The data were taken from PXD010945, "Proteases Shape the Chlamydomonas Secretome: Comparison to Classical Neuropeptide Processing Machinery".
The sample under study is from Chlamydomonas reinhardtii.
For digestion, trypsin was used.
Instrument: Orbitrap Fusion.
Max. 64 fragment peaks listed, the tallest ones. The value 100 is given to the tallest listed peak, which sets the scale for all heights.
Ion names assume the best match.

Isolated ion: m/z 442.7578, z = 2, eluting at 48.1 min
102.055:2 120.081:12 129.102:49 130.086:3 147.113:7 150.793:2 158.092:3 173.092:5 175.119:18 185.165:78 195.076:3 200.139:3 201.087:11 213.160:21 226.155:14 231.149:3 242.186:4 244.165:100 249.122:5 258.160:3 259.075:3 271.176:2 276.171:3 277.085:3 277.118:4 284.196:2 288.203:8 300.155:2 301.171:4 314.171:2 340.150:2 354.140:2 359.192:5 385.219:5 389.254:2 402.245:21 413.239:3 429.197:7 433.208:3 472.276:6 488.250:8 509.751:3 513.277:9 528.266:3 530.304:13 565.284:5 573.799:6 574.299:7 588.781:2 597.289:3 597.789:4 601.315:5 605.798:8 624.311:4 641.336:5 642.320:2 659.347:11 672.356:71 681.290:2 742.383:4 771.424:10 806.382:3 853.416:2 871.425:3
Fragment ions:
- y1 +K, 147.113
- y2 +P, 244.165
- y3 +D, 359.192
- y4 +I, 472.276
- y5 +E, 601.315
- y6 +A, 672.356
- y7 +V, 771.424
- b2 +LV, 213.160
- b3 +A, 284.196
- b4 +E, 413.239
- y1-H2O, 129.102
- y1-NH3, 130.086
- y2-H2O, 226.155
- a2, 185.165
- int. AE-CO, 173.092
- int. AE, 201.087
- int. VAE, 300.155
- int. AEI, 314.171
- int. AEID, 429.197
- immonium E, 102.055
Plausible peptides:
1. LVAEIDPK (99%)
PTMs: none
Molecular formula: C40H69N9O13
Theoretical neutral mass: 883.5015 Da
Bonds covered: 7 of 7
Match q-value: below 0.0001
Source protein: Tr-type G domain-containing protein (CHLRE_06g284750v5, A0A2K3DPW5)
Precursor neutral mass: 883.501 Da
Order not fixed by the main ion series: none